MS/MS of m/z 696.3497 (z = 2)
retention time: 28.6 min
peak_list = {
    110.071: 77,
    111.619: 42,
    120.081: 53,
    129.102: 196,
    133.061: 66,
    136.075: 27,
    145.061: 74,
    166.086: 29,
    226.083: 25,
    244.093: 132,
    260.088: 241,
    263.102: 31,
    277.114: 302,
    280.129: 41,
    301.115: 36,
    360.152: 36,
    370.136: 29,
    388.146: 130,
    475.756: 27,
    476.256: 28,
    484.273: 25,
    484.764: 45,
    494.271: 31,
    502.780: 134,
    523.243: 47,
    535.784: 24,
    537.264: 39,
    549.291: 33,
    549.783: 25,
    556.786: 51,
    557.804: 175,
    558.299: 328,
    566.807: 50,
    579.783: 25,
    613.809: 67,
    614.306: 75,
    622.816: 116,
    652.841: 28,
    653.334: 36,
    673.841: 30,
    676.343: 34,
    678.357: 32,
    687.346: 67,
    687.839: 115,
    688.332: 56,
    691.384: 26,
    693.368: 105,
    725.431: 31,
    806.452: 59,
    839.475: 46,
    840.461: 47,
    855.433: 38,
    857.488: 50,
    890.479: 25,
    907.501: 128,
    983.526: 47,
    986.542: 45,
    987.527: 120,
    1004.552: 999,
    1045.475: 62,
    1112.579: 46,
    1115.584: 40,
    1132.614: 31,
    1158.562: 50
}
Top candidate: SGDQPTIRKENF [99%]
Matched intensity: 70%; Backbone bonds with an ion: 10 of 11; Protein: Calcineurin B homologous protein 3 (TESC, Q96BS2); Location: 36-47; Species: Homo sapiens; Neutral mass: 1390.685 Da
Ions assigned: 120.081 imm(F); 145.061 b2; 166.086 y1; 244.093 DQ internal; 260.088 b3; 263.102 y2-NH3; 280.129 y2; 301.115 GDQ internal; 360.152 a4; 370.136 b4-H2O; 388.146 b4; 494.271 y8-NH3²⁺; 502.780 y8²⁺; 537.264 y4; 556.786 b10²⁺; 557.804 y9-H2O²⁺; 558.299 y9-NH3²⁺; 566.807 y9²⁺; 613.809 b11²⁺; 614.306 b11²⁺ iso1; 676.343 y5-NH3; 687.346 prec-H2O²⁺; 687.839 prec-NH3²⁺; 693.368 y5; 725.431 PTIRKE internal; 806.452 y6; 855.433 b8; 890.479 y7-NH3; 907.501 y7; 983.526 b9; 986.542 y8-H2O; 987.527 y8-NH3; 1004.552 y8; 1112.579 b10; 1115.584 y9-NH3; 1132.614 y9

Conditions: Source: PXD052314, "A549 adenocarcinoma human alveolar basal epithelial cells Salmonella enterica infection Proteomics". The study's record names Escherichia coli and Homo sapiens. Sample details: strain: A549; material: cells. The peptides were not produced by a protease digestion step. Precursors were fragmented using HCD; instrument: Orbitrap Exploris 480.